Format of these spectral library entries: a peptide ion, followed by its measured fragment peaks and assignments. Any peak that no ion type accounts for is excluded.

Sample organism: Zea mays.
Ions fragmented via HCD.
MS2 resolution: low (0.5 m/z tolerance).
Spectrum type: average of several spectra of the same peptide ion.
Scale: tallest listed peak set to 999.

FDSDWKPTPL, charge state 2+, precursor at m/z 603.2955
MZ=159.1 | intensity=260 | label=Imm-W,
MZ=229.2 | intensity=999 | label=y2,
MZ=235.2 | intensity=366 | label=a2,
MZ=263.2 | intensity=370 | label=b2,
MZ=409.4 | intensity=64 | label=y4-H2O,
MZ=427.3 | intensity=156 | label=y4,
MZ=465.3 | intensity=65 | label=b4,
MZ=555.4 | intensity=150 | label=y5,
MZ=633.3 | intensity=59 | label=b5-H2O,
MZ=651.4 | intensity=63 | label=b5,
MZ=741.5 | intensity=185 | label=y6,
MZ=742.6 | intensity=70 | label=y6 13C,
MZ=856.5 | intensity=67 | label=y7,
MZ=943.6 | intensity=222 | label=y8,
MZ=959.5 | intensity=88 | label=b8-H2O,
MZ=977.5 | intensity=112 | label=b8,
MZ=1058.6 | intensity=90 | label=y9
P(correct): 99%